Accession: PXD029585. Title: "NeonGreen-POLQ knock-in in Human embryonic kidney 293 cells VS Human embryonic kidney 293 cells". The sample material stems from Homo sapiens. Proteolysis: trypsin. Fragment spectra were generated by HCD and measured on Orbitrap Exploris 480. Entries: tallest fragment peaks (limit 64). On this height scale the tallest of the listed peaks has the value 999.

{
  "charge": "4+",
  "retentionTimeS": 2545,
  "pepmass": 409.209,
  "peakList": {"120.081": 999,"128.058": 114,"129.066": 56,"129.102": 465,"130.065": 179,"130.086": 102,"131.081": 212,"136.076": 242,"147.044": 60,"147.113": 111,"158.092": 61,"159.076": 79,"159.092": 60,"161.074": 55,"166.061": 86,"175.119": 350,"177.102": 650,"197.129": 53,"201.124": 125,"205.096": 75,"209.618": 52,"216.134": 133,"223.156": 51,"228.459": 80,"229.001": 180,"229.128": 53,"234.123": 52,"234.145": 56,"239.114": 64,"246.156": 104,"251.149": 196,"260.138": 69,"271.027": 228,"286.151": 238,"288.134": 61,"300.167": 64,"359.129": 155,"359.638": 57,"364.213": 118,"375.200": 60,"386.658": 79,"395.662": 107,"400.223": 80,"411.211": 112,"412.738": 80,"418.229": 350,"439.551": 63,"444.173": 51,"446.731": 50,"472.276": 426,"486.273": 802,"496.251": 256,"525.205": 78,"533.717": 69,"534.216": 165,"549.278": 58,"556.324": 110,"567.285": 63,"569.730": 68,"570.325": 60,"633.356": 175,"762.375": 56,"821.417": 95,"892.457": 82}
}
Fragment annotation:
147.11  y(1)
234.15  y(2)
418.23  y(4)
209.62  y(4)++
633.36  y(6)
821.42  y(8)
411.21  y(8)++
892.46  y(9)
446.73  y(9)++
439.55  y(12)+++
205.10  b(2)
129.10  y(1)-H2O
130.09  y(1)-NH3
216.13  y(2)-H2O
400.22  y(4)-H2O
300.17  b(3)-H2O
177.10  a(2)
120.08  imm(F)
159.09  imm(W)
Proposed peptide: GFLHTWAGMSKPSSK (99%)
Modifications: none | Calculated monoisotopic mass: 1632.8082 Da | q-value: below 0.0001 | Protein's organism: Homo sapiens | Neutral mass: 1632.807 Da | Order taken from the database: G1-F2, H4-W6, G8-M9, S10-K11, P12-S13